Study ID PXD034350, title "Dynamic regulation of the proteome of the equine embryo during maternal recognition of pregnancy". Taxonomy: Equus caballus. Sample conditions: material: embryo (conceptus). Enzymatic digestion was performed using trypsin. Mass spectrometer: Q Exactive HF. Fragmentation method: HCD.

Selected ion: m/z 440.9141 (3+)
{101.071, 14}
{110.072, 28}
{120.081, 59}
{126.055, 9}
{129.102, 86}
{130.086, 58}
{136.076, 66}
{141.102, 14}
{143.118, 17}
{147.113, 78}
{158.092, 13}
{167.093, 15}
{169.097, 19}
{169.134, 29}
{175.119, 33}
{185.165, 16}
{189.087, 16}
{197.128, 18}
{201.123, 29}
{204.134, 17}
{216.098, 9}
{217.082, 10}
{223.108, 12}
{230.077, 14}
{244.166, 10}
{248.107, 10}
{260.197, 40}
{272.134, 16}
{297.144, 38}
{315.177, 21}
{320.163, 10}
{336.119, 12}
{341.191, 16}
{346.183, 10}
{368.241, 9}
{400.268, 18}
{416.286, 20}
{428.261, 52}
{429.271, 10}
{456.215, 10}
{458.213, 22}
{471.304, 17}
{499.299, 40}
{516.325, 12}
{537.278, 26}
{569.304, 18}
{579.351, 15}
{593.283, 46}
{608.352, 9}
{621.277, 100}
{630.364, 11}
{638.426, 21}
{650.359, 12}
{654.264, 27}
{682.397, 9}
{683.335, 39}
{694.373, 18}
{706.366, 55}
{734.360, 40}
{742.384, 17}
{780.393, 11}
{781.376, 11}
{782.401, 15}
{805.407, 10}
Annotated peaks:
- y1, 147.113
- y2, 260.197
- y4, 416.286
- y5, 579.351
- y6, 694.373
- b2, 315.177
- b2 2+, 158.092
- b3, 428.261
- b4, 499.299
- b6, 742.384
- y1-H2O, 129.102
- y1-NH3, 130.086
- y7-NH3, 805.407
- a3, 400.268
- a4, 471.304
- int(YGV), 320.163
- int(DYG), 336.119
- imm. Q, 101.071
- imm. Y, 136.076
Candidate: [+57.0215]-RTIAQDYGVLK
Chance of being right: 70%
Other possibilities: something unlisted (confidence 30%)
Neutral mass: 1319.720 Da